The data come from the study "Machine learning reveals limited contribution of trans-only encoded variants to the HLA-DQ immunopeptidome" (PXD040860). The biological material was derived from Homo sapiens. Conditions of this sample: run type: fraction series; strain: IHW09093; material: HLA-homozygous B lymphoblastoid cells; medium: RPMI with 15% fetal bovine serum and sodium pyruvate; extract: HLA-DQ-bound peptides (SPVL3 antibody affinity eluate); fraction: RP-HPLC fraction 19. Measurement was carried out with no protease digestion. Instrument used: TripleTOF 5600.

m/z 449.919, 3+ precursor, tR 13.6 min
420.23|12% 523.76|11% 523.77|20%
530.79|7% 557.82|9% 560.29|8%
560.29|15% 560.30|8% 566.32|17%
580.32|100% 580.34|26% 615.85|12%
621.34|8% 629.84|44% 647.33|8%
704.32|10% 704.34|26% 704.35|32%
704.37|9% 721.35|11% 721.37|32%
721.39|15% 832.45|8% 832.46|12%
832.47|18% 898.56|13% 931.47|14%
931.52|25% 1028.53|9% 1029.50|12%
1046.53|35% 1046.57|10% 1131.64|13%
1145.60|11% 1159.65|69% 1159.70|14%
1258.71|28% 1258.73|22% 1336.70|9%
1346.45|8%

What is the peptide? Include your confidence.
#1 RAAFNSGKVDIVA | high, 99%

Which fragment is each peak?
580.32 = b(11)^2, 1159.65 = b(11), 629.84 = b(12)^2, 1046.53 = b(10), 704.35 = b(7), 1258.71 = b(12), 931.52 = b(9), 523.77 = b(10)^2, 560.29 = b(5), 1131.64 = a(11), 1029.50 = b(10)-NH3, 1028.53 = b(10)-H2O, 832.45 = b(8), 647.33 = b(6), 621.34 = b(12)-NH3^2